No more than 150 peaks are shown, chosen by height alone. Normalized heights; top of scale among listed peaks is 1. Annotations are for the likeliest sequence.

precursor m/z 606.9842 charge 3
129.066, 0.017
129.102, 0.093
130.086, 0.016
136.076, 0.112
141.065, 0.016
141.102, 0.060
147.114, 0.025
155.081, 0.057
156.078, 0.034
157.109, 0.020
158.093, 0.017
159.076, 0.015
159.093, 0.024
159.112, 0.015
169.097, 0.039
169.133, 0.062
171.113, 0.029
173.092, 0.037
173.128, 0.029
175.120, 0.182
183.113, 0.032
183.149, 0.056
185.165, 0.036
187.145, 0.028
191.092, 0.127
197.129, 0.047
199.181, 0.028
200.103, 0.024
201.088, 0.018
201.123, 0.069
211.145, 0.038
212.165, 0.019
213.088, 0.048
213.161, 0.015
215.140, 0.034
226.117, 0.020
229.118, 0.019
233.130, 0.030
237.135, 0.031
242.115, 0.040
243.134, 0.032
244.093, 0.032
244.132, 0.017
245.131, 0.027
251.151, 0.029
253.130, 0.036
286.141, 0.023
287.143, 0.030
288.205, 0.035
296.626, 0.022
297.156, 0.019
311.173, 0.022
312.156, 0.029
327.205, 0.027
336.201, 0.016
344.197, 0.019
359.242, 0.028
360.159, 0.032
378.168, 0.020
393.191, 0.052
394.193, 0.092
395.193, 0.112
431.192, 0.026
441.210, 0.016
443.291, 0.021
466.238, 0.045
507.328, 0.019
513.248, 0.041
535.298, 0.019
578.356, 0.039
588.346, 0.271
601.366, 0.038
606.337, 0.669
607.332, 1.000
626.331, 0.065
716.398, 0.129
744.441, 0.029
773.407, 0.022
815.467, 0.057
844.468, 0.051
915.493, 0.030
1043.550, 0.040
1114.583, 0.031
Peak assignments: 175.120 -> y(1), 288.205 -> y(2), 359.242 -> y(3), 601.366 -> y(5), 716.398 -> y(6), 844.468 -> y(7), 513.248 -> b(4), 626.331 -> b(5), 773.407 -> b(6), 157.109 -> y(1)-H2O, 158.093 -> y(1)-NH3
Peptide: HFIDLFTTQDLEALR
Confidence in the match: 99%
Not ruled out: none in contention
Monoisotopic mass: 1817.9312 Da
Precursor mass error: -0.2 ppm
Matched intensity: 12%
Bond coverage: 9 of 14
Protein match: Transcriptional repressor MprA (SRIMR7_12405, A0ABY3Z397)
Organism: Streptomyces rimosus
Measured neutral mass: 1817.931 Da
Stretches of unproven order: H1-D4, L11-E12

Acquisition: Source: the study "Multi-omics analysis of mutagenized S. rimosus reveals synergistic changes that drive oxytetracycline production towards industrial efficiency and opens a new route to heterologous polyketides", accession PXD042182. The sample was obtained from Streptomyces rimosus subsp. rimosus. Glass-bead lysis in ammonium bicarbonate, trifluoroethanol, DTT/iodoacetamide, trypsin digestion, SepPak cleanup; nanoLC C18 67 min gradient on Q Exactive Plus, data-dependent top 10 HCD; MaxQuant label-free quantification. Conditions of this sample: material: cells. Digestion of the proteins employed trypsin. Multiply charged fragments may be listed at their singly charged m/z, since the data were charge-deconvoluted.